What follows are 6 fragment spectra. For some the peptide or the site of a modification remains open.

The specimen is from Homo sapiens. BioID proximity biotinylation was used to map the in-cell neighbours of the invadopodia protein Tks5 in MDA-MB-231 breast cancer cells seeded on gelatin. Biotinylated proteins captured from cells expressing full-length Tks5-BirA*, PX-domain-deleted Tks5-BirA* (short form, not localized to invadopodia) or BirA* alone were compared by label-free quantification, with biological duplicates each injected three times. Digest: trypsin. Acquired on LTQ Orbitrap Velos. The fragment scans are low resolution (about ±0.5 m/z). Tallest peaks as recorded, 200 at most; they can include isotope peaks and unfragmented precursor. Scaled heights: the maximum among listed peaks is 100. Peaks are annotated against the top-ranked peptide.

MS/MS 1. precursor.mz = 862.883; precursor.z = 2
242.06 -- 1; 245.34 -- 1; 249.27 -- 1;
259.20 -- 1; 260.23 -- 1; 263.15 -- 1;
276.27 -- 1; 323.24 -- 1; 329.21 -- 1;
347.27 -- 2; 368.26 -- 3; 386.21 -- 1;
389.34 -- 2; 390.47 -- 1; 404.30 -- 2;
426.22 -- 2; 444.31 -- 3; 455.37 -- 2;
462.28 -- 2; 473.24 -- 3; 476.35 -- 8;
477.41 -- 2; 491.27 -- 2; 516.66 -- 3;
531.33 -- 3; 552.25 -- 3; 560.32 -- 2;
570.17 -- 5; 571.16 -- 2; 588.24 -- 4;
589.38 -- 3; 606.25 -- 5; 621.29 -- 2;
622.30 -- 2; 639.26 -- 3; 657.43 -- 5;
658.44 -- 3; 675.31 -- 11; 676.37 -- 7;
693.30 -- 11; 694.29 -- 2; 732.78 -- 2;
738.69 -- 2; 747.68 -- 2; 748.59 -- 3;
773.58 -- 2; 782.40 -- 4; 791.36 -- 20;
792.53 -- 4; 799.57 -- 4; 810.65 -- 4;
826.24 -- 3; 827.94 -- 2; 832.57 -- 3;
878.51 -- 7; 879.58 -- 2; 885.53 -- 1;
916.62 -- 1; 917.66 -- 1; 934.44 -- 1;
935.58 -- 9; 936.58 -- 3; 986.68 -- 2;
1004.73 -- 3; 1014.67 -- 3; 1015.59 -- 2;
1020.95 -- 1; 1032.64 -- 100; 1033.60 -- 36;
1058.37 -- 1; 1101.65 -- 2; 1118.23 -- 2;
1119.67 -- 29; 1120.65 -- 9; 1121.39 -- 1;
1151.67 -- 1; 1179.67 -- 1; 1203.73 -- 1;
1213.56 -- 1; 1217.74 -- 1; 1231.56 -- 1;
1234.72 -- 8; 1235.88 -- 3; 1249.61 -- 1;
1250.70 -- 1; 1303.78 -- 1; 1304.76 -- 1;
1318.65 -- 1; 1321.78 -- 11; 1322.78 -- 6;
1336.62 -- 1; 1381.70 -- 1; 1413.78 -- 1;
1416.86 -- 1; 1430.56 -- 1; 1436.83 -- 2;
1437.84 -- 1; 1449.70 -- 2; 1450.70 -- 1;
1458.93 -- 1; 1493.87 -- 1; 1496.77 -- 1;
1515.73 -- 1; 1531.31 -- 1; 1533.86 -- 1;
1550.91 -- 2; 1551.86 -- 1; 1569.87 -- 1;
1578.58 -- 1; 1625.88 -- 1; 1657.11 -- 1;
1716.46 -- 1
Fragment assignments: [(476.35, "y4"), (791.36, "y7"), (878.51, "y8"), (935.58, "y9"), (1032.64, "y10"), (1119.67, "y11"), (560.32, "y11^2"), (1234.72, "y12"), (1321.78, "y13"), (404.30, "b5"), (491.27, "b6"), (606.25, "b7"), (693.30, "b8"), (1449.70, "b16"), (773.58, "y7-H2O"), (1014.67, "y10-H2O"), (473.24, "b6-H2O"), (588.24, "b7-H2O"), (675.31, "b8-H2O"), (477.41, "y4+i"), (694.29, "b8+i"), (792.53, "y7+i"), (879.58, "y8+i"), (936.58, "y9+i"), (1033.60, "y10+i"), (1120.65, "y11+i"), (1235.88, "y12+i"), (1322.78, "y13+i"), (1450.70, "b16+i")]
Best match: GSSGDSDSPGSS(fo)SLSLTR
Confidence in the match: fair
Next best: GSSGDSDSPGSSS(fo)LSLTR (speculative)
From protein: SH3 and PX domain-containing protein 2A (SH3PXD2A, Q5TCZ1)

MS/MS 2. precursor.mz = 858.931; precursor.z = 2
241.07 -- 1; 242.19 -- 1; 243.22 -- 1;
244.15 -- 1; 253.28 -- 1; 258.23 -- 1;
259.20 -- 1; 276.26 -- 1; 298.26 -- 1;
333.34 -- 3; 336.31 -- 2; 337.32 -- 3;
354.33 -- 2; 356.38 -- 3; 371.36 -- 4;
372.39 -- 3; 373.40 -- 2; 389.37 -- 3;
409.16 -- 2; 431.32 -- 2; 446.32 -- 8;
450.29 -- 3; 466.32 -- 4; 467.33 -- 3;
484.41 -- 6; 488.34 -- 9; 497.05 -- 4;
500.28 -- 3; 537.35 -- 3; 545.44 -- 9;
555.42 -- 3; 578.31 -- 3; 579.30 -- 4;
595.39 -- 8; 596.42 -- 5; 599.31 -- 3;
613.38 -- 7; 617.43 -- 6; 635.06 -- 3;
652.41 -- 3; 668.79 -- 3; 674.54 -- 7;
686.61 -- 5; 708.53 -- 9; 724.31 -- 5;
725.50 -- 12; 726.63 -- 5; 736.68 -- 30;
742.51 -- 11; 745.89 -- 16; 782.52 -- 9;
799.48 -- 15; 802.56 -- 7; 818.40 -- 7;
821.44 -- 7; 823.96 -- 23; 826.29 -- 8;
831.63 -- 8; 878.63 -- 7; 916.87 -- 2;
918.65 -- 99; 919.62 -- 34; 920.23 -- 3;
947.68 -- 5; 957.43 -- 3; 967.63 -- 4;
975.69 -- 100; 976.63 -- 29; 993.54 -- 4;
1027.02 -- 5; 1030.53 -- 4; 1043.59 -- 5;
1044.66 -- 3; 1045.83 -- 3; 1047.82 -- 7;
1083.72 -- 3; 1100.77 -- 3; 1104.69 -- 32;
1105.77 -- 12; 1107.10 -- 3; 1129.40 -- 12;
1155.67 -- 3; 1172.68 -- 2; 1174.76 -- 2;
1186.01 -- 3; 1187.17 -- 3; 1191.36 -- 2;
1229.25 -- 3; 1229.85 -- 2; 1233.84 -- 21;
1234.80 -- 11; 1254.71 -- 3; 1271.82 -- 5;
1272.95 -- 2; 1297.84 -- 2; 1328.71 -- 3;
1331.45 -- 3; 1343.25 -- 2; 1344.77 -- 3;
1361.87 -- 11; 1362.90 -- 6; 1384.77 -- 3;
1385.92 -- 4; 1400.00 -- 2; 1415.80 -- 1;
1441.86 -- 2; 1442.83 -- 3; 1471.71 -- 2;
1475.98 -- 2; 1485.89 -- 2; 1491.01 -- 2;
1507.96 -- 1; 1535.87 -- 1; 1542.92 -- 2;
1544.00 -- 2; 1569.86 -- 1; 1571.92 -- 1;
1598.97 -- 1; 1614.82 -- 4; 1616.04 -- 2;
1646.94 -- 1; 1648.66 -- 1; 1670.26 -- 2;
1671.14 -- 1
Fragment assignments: no assignments
Best match: not identified

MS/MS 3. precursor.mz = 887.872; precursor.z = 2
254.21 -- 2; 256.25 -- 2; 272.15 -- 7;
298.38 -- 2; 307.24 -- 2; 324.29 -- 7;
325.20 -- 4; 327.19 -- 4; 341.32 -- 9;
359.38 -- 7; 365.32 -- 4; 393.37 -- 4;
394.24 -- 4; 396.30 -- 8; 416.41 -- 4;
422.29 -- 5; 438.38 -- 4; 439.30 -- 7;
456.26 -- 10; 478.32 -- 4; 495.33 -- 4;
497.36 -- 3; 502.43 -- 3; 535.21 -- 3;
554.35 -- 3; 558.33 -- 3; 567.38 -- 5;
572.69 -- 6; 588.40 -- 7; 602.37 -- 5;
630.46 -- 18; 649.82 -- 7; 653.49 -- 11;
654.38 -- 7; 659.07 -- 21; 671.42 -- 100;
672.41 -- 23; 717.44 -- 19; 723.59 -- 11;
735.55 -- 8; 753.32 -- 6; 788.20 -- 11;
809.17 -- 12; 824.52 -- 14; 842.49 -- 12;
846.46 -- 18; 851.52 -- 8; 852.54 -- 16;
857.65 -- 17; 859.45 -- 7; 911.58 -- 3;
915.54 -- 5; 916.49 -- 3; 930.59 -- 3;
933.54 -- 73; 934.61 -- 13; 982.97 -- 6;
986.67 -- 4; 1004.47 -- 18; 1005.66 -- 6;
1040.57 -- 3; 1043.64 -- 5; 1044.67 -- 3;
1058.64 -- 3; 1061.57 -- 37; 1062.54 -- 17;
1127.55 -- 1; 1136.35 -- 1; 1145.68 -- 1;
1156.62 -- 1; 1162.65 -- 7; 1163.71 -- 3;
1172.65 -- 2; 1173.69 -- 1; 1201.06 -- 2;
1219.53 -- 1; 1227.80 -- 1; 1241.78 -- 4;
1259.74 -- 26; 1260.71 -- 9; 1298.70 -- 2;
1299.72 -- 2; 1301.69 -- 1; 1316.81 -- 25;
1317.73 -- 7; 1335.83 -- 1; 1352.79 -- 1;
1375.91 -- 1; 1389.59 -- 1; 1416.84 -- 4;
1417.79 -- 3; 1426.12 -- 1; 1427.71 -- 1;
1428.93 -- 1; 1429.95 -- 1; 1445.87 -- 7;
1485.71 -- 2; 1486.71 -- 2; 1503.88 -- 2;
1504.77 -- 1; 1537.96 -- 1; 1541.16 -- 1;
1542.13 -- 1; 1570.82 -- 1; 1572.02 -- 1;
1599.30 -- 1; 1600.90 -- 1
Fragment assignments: [(272.15, "y2"), (359.38, "y3"), (602.37, "y5"), (717.44, "y6"), (846.46, "y7"), (933.54, "y8"), (1004.47, "y9"), (1061.57, "y10"), (1162.65, "y11"), (1259.74, "y12"), (630.46, "y12^2"), (1316.81, "y13"), (659.07, "y13^2"), (1445.87, "y14"), (723.59, "y14^2"), (788.20, "y15^2"), (842.49, "b9"), (1058.64, "b11"), (254.21, "y2-H2O"), (341.32, "y3-H2O"), (456.26, "y4-H2O"), (915.54, "y8-H2O"), (1043.64, "y10-H2O"), (1298.70, "y13-H2O"), (753.32, "b8-H2O"), (824.52, "b9-H2O"), (911.58, "b10-H2O"), (1040.57, "b11-H2O"), (1485.71, "b15-H2O"), (934.61, "y8+i"), (1005.66, "y9+i"), (1044.67, "y10-H2O+i"), (1062.54, "y10+i"), (1163.71, "y11+i"), (1260.71, "y12+i"), (1317.73, "y13+i")]
Best match: EAEEGPTGASES(fo)QDSPR
Confidence in the match: good
Next best: none
Modifications: formylation on S12
From protein: SH3 and PX domain-containing protein 2A (SH3PXD2A, Q5TCZ1)
Order not shown by the fragments: E1-A2, Q13-D14, P16-R17

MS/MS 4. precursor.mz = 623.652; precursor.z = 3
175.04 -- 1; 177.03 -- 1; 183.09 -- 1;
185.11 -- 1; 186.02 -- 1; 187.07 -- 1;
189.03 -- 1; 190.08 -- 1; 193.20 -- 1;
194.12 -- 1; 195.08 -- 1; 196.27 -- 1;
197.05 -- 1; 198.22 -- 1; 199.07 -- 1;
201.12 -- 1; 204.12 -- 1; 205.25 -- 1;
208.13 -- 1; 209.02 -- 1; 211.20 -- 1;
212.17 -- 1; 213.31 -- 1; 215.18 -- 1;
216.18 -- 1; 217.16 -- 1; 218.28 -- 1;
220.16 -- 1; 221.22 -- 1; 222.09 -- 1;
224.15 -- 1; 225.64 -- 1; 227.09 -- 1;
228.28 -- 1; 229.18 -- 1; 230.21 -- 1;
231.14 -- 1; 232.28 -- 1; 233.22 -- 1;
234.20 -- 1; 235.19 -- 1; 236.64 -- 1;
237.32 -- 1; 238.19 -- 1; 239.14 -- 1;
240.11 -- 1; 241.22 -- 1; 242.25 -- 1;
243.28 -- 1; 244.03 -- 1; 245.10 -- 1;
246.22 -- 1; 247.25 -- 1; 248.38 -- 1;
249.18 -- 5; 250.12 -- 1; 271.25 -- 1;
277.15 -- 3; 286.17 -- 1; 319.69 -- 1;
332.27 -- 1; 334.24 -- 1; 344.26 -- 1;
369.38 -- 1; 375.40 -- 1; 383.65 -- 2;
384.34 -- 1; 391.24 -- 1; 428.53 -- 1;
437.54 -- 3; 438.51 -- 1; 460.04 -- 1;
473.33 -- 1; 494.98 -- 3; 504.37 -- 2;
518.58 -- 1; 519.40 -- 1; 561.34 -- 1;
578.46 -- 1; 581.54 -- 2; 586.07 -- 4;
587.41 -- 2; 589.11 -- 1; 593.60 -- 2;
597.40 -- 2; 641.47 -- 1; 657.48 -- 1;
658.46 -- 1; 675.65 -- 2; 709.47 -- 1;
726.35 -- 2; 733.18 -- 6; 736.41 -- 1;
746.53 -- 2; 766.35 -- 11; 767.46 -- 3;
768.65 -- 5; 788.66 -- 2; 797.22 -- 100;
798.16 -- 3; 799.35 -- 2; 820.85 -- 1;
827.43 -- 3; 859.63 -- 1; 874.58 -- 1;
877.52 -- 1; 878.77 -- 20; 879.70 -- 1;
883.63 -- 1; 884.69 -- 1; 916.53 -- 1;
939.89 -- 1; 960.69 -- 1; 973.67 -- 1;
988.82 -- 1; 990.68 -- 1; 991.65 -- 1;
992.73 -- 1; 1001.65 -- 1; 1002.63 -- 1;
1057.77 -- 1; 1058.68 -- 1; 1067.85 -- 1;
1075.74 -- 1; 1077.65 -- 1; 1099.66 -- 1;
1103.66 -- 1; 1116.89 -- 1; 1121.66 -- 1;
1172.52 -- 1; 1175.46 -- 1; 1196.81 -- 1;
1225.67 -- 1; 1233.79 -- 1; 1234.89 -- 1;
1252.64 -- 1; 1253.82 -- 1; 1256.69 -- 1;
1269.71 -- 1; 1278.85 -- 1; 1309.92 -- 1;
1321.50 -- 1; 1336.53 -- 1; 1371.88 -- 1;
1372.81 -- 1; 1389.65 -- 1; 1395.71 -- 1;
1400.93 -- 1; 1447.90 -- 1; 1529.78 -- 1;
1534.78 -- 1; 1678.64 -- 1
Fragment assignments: [(766.35, "y6"), (675.65, "y11^2"), (733.18, "y12^2"), (768.65, "y13^2"), (797.22, "y14^2"), (878.77, "y15^2"), (586.07, "y15^3"), (277.15, "b2"), (249.18, "a2"), (767.46, "y6+i")]
Best match: IYGADDIELLPEAQH(cam)K
Confidence in the match: speculative
Next best: IYGADDIELLPE(cam)AQHK (speculative)

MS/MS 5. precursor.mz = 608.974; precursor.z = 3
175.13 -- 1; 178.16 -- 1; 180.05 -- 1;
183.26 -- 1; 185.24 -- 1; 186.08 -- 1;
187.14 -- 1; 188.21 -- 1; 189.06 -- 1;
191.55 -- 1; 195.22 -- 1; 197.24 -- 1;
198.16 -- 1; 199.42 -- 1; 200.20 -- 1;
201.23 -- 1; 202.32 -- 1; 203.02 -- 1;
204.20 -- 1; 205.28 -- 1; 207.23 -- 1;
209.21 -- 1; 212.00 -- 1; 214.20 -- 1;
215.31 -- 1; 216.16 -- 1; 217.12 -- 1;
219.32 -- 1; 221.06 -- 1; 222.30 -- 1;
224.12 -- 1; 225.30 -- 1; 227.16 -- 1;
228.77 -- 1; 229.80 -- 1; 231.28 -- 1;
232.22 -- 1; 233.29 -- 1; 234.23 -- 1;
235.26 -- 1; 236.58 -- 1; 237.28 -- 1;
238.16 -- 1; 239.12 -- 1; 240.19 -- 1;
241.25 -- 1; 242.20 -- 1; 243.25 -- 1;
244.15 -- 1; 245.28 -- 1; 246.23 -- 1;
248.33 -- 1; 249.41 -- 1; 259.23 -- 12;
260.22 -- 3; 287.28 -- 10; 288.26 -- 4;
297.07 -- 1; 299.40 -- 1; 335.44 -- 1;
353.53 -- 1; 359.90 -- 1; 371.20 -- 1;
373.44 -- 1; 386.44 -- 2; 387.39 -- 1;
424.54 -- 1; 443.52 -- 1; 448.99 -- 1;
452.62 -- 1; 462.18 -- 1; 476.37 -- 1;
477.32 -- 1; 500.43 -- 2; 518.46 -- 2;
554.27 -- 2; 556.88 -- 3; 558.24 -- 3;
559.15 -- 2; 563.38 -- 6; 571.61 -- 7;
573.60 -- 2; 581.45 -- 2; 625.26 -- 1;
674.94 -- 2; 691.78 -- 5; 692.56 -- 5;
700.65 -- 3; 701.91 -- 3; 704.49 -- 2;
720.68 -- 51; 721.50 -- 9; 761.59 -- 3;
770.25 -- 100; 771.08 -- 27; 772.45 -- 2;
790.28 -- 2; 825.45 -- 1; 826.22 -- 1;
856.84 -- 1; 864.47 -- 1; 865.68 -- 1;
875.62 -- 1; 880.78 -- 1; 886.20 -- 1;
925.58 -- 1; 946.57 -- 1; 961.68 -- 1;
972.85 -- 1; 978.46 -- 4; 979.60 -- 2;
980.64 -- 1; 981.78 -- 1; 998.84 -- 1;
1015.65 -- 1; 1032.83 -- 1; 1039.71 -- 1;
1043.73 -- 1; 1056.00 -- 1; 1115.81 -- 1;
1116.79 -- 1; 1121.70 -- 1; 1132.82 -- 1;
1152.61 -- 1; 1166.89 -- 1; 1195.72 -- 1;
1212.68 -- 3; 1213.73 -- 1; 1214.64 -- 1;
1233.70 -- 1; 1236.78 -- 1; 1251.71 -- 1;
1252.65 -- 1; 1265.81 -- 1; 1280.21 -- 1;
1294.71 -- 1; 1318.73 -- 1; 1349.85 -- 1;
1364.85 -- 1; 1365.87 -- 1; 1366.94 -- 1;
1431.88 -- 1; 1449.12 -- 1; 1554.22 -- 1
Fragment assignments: [(704.49, "y6"), (978.46, "y8"), (558.24, "y9^2"), (1212.68, "y10"), (691.78, "y12^2"), (720.68, "y13^2"), (770.25, "y14^2"), (287.28, "b2"), (386.44, "b3"), (259.23, "a2"), (387.39, "b3+i"), (979.60, "y8+i"), (1213.73, "y10+i")]
Best match: (+26)-IFVGGIPHNC(cam)GETELR
Confidence in the match: good
Next best: none
Modifications: an acetaldehyde adduct on the N-terminus and carbamidomethylation on C10
From protein: DAZ-associated protein 1 (DAZAP1, Q96EP5)
Order not shown by the fragments: I1-F2, G5-I6, N9-C10, G11-R16

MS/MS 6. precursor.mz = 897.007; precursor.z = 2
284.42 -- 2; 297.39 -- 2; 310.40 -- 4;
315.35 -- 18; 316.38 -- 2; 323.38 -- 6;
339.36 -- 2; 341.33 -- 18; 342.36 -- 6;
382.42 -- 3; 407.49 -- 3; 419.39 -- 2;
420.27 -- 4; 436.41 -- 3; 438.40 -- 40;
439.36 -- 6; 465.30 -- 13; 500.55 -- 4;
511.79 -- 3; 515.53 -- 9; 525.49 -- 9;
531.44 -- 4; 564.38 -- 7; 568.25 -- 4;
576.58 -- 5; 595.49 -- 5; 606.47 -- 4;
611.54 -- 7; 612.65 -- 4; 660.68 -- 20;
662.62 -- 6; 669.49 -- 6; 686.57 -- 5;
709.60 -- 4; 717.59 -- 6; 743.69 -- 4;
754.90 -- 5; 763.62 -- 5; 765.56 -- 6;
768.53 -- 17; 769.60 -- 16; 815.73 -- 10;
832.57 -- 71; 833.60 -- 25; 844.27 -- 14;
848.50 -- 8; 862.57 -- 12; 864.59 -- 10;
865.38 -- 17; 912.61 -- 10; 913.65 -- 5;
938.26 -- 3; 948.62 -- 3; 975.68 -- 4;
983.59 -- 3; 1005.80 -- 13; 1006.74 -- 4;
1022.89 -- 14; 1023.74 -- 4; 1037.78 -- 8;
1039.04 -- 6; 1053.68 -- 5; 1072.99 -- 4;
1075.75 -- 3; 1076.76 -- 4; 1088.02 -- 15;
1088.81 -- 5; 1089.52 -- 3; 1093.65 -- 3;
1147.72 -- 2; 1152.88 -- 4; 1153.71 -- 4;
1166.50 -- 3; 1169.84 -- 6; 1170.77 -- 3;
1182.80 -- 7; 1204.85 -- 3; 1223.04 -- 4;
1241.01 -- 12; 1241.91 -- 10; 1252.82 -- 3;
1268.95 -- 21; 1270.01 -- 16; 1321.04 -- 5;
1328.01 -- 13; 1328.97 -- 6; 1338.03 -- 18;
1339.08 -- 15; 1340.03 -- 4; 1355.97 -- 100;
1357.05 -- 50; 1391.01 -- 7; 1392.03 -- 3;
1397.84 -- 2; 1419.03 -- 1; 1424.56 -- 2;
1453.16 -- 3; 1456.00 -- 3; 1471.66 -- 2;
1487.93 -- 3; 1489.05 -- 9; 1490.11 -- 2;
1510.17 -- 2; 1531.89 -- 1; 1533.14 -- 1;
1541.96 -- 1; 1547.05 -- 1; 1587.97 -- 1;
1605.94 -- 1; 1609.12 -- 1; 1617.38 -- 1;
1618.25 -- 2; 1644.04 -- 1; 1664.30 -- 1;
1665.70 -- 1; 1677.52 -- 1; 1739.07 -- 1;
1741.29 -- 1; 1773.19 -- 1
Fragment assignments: [(341.33, "y3"), (438.40, "y4"), (525.49, "y5"), (1182.80, "y11"), (611.54, "b5"), (1022.89, "b9"), (1169.84, "b10"), (1268.95, "b11"), (1355.97, "b12"), (1453.16, "b13"), (323.38, "y3-H2O"), (606.47, "y6-H2O"), (1321.04, "y12-H2O"), (339.36, "b3-NH3"), (1005.80, "b9-NH3"), (1152.88, "b10-NH3"), (1338.03, "b12-H2O"), (1241.01, "a11"), (1328.01, "a12"), (439.36, "y4+i"), (1006.74, "b9-NH3+i"), (1023.74, "b9+i"), (1170.77, "b10+i"), (1270.01, "b11+i"), (1357.05, "b12+i")]
Best match: (cam)-QVAVRPQSVFVSPPPK
Confidence in the match: fair
Next best: none